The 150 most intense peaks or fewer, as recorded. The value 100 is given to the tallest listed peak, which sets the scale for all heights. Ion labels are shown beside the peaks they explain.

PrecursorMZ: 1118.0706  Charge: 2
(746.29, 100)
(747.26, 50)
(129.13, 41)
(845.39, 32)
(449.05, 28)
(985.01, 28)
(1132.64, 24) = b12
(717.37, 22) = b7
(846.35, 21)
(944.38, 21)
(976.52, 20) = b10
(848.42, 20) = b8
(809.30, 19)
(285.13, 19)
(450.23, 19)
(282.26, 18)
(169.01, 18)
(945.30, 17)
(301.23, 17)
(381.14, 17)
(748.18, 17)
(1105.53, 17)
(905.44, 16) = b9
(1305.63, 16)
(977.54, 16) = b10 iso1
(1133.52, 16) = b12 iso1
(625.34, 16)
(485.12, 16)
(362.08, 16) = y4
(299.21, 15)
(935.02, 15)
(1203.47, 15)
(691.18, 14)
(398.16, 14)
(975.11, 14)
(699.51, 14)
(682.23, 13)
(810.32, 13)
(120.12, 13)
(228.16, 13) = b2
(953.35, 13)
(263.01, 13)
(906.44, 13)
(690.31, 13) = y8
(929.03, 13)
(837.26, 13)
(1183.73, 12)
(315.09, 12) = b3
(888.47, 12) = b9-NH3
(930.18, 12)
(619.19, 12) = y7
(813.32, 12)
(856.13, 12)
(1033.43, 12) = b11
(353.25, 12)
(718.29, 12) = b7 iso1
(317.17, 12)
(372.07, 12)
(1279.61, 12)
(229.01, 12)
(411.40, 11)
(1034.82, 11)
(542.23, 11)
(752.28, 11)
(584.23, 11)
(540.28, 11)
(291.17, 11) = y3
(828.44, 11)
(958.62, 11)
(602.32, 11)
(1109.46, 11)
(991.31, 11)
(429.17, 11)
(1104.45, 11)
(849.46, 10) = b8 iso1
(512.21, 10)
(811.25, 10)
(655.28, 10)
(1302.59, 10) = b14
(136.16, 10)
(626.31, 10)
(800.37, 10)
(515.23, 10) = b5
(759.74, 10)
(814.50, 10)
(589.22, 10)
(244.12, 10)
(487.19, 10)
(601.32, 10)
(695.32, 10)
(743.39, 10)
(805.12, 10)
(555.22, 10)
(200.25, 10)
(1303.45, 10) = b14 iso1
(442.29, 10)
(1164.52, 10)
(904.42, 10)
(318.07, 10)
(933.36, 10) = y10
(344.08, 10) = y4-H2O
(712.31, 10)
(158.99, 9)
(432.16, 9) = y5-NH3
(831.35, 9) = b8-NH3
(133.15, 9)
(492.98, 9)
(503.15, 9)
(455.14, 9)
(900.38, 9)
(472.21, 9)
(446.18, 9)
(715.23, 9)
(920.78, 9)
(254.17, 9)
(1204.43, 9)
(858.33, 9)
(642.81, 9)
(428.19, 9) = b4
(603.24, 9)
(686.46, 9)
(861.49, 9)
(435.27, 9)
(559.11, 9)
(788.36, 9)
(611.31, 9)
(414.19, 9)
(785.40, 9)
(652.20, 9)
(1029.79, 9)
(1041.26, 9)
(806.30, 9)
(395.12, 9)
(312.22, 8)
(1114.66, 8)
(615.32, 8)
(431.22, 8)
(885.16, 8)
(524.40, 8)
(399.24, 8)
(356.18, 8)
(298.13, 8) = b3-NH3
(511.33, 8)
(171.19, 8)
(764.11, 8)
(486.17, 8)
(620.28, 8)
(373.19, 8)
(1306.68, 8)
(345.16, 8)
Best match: KVSISTTMGAGVAVDQAGLSASAN
Estimated probability: 0.99
Theoretical neutral mass: 2234.1213 Da; Mass error: +2.4 ppm; Intensity explained: 18%; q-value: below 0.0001; Order not fixed by the main ion series: K1-V2, A13-V14, D15-Q16, G18-S20, S22-N24

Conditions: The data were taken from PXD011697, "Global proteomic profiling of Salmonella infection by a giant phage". Sample organism: Salmonella phage SPN3US. Recorded for this sample: material: cells; medium: M9CA medium with glucose. Protein cleavage by trypsin. Acquisition was done on Orbitrap Fusion Lumos. MS2 resolution: low (0.5 m/z tolerance).